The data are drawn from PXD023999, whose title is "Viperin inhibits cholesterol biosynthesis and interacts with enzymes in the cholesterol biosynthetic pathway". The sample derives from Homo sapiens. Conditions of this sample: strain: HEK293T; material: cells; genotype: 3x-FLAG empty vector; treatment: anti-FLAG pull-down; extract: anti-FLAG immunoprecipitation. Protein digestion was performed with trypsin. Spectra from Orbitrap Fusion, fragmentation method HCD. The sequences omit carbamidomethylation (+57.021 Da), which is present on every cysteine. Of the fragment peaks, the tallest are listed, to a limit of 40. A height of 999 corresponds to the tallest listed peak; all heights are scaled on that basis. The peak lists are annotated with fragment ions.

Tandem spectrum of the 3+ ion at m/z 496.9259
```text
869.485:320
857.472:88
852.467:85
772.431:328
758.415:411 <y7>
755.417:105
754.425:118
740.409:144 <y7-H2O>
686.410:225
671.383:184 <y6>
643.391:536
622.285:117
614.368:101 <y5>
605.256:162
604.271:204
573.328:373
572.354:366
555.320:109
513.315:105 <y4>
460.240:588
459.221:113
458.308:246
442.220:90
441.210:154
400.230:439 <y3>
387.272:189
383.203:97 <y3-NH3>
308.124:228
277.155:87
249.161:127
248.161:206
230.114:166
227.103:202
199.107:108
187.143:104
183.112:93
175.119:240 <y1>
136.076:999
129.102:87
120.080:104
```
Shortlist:
#1 STNDTIVSGTLPQR (99%)
Modifications: none
Chemical formula: C61H105N19O24
Monoisotopic mass: 1487.7580 Da
Precursor mass error: -1.4 ppm
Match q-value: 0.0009
Termini: one end was not made by the enzyme